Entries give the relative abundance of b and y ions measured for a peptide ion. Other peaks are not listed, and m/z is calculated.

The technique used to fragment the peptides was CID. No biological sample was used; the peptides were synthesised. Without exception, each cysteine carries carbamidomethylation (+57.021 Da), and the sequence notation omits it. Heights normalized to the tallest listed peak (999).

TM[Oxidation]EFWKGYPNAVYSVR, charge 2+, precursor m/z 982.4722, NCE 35
361.22	23	y3+
378.13	46	b3+
453.25	6	y8++
524.28	88	y4+
525.20	94	b4+
530.23	11	b8++
563.29	12	y10++
623.35	50	y5+
627.34	92	y11++
635.78	6	b10++
694.39	78	y6+
711.28	156	b5+
720.38	82	y12++
720.83	82	b12++
793.91	150	y13++
808.43	35	y7+
839.38	55	b6+
845.88	8	b14++
858.43	136	y14++
895.42	54	b15++
896.40	78	b7+
905.48	784	y8+
931.95	35	y15++
1059.46	250	b8+
1068.55	214	y9+
1125.57	999	y10+
1253.66	317	y11+
1270.56	9	b10+
1341.59	20	b11+
1439.74	147	y12+
1440.66	135	b12+
1586.81	32	y13+
1603.72	12	b13+
1690.76	12	b14+
1715.85	12	y14+
1789.83	20	b15+

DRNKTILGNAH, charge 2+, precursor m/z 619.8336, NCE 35
227.11	118	y2+
256.13	14	y5++
272.14	48	b2+
308.16	18	b5++
341.16	56	y3+
363.20	36	y7++
386.18	50	b3+
398.18	307	y4+
421.25	43	b7++
427.25	52	y8++
449.76	89	b8++
484.27	140	y9++
506.78	185	b9++
511.26	378	y5+
514.27	354	b4+
542.30	346	b10++
562.32	999	y10++
615.32	2	b5+
624.35	43	y6+
725.39	250	y7+
728.40	394	b6+
841.49	526	b7+
853.49	82	y8+
898.51	156	b8+
967.53	80	y9+
1012.55	223	b9+
1083.59	934	b10+
1123.63	5	y10+

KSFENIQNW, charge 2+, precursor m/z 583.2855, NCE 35
205.10	229	y1+
216.13	11	b2+
303.65	2	b5++
319.14	580	y2+
360.19	5	b6++
363.20	27	b3+
424.22	22	b7++
447.20	275	y3+
481.24	164	b8++
492.25	175	b4+
560.28	227	y4+
606.29	84	b5+
674.33	87	y5+
719.37	476	b6+
803.37	36	y6+
847.43	999	b7+
950.44	29	y7+
961.47	675	b8+
1037.47	7	y8+

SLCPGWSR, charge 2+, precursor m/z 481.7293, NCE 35
175.12	10	y1+
201.12	86	b2+
253.13	1	y4++
262.15	45	y2+
361.15	297	b3+
381.67	999	y6++
438.21	17	y7++
448.23	16	y3+
458.21	10	b4+
505.25	11	y4+
515.23	7	b5+
602.30	842	y5+
701.31	36	b6+
762.34	326	y6+
788.34	13	b7+

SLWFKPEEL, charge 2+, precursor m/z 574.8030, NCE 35
201.12	128	b2+
261.14	40	y2+
380.21	5	b6++
387.20	153	b3+
390.19	2	y3+
474.74	999	y7++
487.24	121	y4+
509.26	108	b8++
531.29	21	y8++
534.27	124	b4+
615.33	185	y5+
662.37	52	b5+
759.42	2	b6+
762.40	388	y6+
888.46	45	b7+
948.48	487	y7+
1017.50	136	b8+